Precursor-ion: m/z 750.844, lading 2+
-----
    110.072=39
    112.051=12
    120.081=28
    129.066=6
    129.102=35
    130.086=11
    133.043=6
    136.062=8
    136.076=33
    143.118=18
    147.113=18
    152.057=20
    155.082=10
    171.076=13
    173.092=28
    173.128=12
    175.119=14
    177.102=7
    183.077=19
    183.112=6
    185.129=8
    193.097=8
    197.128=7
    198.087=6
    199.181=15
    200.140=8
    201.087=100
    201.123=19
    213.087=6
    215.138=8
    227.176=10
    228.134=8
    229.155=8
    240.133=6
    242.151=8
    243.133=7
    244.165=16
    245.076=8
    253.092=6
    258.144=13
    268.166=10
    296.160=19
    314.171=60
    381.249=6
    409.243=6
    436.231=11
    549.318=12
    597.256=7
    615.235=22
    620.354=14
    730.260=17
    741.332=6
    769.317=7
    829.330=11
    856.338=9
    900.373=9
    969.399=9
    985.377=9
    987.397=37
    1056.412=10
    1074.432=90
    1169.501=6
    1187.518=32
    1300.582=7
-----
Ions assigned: {"615.235": "y6", "730.260": "y7", "829.330": "y8", "900.373": "y9", "987.397": "y10", "1074.432": "y11", "1187.518": "y12", "1300.582": "y13", "201.087": "b2", "314.171": "b3", "969.399": "y10-H2O", "1056.412": "y11-H2O", "1169.501": "y12-H2O", "183.077": "b2-H2O", "296.160": "b3-H2O", "409.243": "b4-H2O", "173.092": "a2", "173.128": "internal-LS-CO", "183.112": "internal-LS-H2O", "185.129": "internal-AL", "199.181": "internal-LL-CO", "201.123": "internal-LS", "227.176": "internal-LL", "240.133": "internal-SAV-H2O", "245.076": "internal-DE", "253.092": "internal-DH", "258.144": "internal-SAV", "110.072": "imm H"}
Proposed sequence: EALLSSAVDHGSDEA
Reliability: secure
Modified residues: none | Share of listed intensity explained: 60% | Bond coverage: 8 of 14 | Protein match: T-complex protein 1 subunit beta (Cct2, P80314) | Protein's organism: Mus musculus | Precursor neutral mass: 1499.673 Da | Cleavage: one end was not made by the enzyme

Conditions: Origin (species): Mus musculus. Islets (~100 per mouse) lysed in RIPA, ethanol-precipitated, reduced/alkylated (TCEP/CAA), trypsin digested; nanoLC on 50 cm C18 column, 180 min gradient, Q Exactive Plus, top-10 data-dependent HCD, triplicate injections. Recorded for this sample: strain: NOD; material: pancreatic islets. Peptides were generated by digestion with trypsin. These are deconvoluted peaks, so an ion of higher charge, the precursor included, can appear at its 1+ m/z.